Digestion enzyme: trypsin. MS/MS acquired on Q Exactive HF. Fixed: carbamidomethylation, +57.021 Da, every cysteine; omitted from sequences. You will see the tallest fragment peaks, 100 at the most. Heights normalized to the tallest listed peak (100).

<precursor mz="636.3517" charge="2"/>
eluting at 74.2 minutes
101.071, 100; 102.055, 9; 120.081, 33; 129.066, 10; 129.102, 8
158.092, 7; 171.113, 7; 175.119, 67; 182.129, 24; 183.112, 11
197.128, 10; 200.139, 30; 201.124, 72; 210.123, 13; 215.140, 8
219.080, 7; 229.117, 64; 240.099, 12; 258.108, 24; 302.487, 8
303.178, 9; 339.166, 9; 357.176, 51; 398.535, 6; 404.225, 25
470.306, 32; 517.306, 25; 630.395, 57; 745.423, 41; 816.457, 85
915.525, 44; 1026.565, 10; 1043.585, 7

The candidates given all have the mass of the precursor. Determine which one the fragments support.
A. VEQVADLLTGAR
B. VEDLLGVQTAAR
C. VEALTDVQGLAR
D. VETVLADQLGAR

VEQVADLLTGAR, candidate A. b and y ions with a match: 11 for A, 4 for B, 4 for C and 5 for D.

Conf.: 99%
Fragment annotation: 175.119 = y1, 303.178 = y3, 404.225 = y4, 517.306 = y5, 630.395 = y6, 745.423 = y7, 816.457 = y8, 915.525 = y9, 1043.585 = y10, 229.117 = b2, 357.176 = b3, 158.092 = y1-NH3, 339.166 = b3-H2O, 201.124 = a2, 129.066 = internal GA, 171.113 = internal VA, 197.128 = internal LT-H2O, 215.140 = internal LT, 240.099 = internal EQ-H2O, 258.108 = internal EQ, 101.071 = Imm-Q, 102.055 = Imm-E